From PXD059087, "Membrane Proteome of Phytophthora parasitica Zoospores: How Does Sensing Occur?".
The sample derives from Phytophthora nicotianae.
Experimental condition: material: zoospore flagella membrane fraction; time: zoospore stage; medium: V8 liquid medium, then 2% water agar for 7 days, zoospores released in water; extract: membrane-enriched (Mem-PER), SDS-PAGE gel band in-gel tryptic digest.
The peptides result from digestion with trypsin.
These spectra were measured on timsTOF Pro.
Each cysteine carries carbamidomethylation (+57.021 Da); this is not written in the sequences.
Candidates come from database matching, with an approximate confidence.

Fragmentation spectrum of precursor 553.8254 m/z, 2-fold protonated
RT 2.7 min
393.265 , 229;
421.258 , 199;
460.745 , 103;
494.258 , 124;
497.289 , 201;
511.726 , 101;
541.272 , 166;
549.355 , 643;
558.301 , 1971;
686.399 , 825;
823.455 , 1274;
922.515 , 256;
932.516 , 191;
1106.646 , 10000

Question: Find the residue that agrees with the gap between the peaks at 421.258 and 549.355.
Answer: Gap of 128.097 observed, consistent with residue mass 128.095 for lysine (K).

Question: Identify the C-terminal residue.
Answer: The residue is arginine (R).

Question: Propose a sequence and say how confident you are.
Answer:
  IAVHKPTGQR, probability 0.99

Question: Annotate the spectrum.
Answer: 393.27 a4, 421.26 b4, 497.29 y9++, 541.27 y5-NH3, 549.36 b5, 558.30 y5, 686.40 y6, 823.46 y7, 922.52 y8, 932.52 b9, 1106.65 precursor

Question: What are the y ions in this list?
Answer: y5, y6, y7, y8 and y9.

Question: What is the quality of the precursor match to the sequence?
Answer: The error is +0.6 ppm relative to the theoretical m/z of 553.8251.

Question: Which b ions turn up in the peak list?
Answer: b4, b5 and b9.

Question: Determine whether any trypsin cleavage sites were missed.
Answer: None were missed.